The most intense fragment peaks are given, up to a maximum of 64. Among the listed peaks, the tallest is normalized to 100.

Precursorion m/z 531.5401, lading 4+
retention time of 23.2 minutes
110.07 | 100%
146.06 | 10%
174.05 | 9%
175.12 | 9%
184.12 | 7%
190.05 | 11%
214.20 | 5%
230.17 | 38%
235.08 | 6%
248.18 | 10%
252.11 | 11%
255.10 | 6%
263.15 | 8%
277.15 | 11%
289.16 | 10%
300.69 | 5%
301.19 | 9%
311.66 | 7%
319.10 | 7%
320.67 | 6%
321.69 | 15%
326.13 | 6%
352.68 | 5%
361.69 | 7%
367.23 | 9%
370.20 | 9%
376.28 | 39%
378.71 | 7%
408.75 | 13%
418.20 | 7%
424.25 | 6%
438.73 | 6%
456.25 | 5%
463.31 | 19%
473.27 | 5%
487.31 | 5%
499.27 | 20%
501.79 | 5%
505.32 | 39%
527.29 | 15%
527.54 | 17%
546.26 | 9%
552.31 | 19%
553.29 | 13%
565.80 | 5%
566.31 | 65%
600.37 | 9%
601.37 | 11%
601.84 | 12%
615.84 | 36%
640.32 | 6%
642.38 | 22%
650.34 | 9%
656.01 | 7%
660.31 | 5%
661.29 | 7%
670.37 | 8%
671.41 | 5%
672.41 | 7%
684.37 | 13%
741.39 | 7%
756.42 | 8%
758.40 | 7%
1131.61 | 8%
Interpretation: [+229.1629]-NK[+229.1629]DEGEVHNHEK[+229.1629] (99%)
PTMs: a TMT 6/10/11-plex tag on the N-terminus, a TMT 6/10/11-plex tag on K2 and a TMT 6/10/11-plex tag on K12
Molecular formula: C82[13C]12H150N23[15N]3O29
Mass error: -2.9 ppm
Cleavages seen: 9 of 11
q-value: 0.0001
Protein: Calcium uptake protein 1, mitochondrial (MICU1, A0A9L0SP74)
Residues: 76-87
Stretches of unproven order: N1-D3
Labelled peaks:
| m/z | ion |
|---|---|
| 376.28 | y(1) |
| 505.32 | y(2) |
| 642.38 | y(3) |
| 321.69 | y(3)++ |
| 756.42 | y(4) |
| 378.71 | y(4)++ |
| 408.75 | b(3)++ |
| 473.27 | b(4)++ |
| 501.79 | b(5)++ |
| 1131.61 | b(6) |
| 566.31 | b(6)++ |
| 615.84 | b(7)++ |
| 684.37 | b(8)++ |
| 741.39 | b(9)++ |
| 487.31 | y(2)-H2O |
| 370.20 | y(4)-NH3++ |
| 438.73 | y(5)-NH3++ |
| 527.29 | p-NH3++++ |
| 252.11 | int HN |
| 110.07 | immonium H |
| 230.17 | tag ion |
| 527.54 | p-NH3++++ iso1 |

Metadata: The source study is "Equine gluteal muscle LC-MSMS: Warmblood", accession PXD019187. The sample was prepared from Equus caballus. Sample details: strain: Warmblood; material: gluteus medius muscle; mixed groups: myofibrillar myopathy and control horses in one TMT10 set; extract: RIPA buffer protein extract, tryptic peptides. Protease: trypsin. Instrument = Q Exactive HF.